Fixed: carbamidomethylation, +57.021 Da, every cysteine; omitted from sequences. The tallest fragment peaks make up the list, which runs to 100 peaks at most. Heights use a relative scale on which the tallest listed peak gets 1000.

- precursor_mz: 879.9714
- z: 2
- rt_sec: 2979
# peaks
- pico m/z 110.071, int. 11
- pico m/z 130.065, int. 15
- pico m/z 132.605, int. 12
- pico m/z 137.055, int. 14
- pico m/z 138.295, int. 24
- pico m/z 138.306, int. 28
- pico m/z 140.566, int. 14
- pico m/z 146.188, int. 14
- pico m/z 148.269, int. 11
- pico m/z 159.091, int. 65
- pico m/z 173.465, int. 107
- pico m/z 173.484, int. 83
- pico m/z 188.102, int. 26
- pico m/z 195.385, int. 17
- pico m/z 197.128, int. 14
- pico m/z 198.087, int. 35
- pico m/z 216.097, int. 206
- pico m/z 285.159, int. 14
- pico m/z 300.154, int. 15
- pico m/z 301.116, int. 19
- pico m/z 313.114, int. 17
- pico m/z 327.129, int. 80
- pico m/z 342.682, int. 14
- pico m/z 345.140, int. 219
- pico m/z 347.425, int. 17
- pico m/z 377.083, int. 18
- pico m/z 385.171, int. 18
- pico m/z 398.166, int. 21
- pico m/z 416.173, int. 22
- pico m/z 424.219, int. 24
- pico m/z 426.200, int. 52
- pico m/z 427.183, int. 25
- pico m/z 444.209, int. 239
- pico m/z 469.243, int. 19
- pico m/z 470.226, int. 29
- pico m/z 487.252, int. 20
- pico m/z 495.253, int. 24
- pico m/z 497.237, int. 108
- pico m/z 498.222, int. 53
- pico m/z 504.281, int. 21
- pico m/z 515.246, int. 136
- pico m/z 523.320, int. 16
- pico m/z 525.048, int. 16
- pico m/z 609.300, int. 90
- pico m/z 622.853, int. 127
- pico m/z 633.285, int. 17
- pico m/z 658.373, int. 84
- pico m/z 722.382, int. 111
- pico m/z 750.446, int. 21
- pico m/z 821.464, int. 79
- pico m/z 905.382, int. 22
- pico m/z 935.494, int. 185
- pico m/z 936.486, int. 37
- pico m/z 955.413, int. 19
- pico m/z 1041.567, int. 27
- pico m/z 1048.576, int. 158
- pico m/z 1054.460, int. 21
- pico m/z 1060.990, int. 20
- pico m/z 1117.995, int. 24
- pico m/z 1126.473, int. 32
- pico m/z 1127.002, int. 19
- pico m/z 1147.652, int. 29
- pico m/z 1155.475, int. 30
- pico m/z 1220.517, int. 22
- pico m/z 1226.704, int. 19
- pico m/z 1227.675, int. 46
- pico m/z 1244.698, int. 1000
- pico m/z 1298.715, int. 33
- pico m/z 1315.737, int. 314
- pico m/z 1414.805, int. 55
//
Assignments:
| m/z | ion |
|---|---|
| 1244.698 | y12 |
| 1315.737 | y13 |
| 444.209 | b4 |
| 345.140 | b3 |
| 216.097 | b2 |
| 935.494 | y9 |
| 1048.576 | y10 |
| 515.246 | b5 |
| 622.853 | y12^2 |
| 722.382 | y7 |
| 497.237 | b5-H2O |
| 609.300 | y6 |
| 658.373 | y13^2 |
| 327.129 | b3-H2O |
| 1414.805 | y14 |
| 498.222 | b5-NH3 |
| 426.200 | b4-H2O |
| 1227.675 | y12-NH3 |
| 198.087 | b2-H2O |
| 1298.715 | y13-NH3 |
| 1147.652 | y11 |
| 188.102 | a2 |
| 427.183 | b4-NH3 |
| 424.219 | y4 |
| 495.253 | y5 |
| 487.252 | a5 |
| 523.320 | internal-PVINV |
| 300.154 | internal-EVA |
| 197.128 | internal-PV |
First choice: NTEVAPVINVLNAGYGK
How sure: very high, 99%
Also possible: none in contention
Calculated mass: 1757.9312 Da
Precursor mass error: -1.7 ppm
Matched intensity: 77%
Residues the ladder does not order: N1-T2, N9-V10, G14-K17

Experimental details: Species of origin: Schizosaccharomyces japonicus. The sample: material: vegetative cells; genotype: Pab2-TurboID fusion; treatment: bait: Pab2-TurboID proximity labeling; extract: streptavidin enrichment of biotinylated proteins. Protein digestion was performed with trypsin. Recorded with HCD fragmentation (instrument: Orbitrap Fusion).